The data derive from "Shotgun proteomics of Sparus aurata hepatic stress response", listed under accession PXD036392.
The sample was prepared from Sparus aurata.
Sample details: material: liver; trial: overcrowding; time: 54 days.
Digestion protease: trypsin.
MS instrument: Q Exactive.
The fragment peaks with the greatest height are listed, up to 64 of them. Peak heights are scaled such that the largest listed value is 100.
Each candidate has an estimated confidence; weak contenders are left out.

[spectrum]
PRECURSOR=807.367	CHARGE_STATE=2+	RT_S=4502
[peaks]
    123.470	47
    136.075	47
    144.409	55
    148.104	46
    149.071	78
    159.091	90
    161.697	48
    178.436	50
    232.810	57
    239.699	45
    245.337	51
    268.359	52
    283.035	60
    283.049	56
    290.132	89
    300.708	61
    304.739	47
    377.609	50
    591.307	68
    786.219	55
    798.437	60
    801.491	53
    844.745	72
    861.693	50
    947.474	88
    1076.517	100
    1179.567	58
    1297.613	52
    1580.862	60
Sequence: WMGYEENLNTATGK
Probability correct: 0.60
Precursor neutral mass: 1612.719 Da
Ion assignments: imm. Y at 136.075, imm. W at 159.091, a2 at 290.132, y6 at 591.307, y9 at 947.474, y10 at 1076.517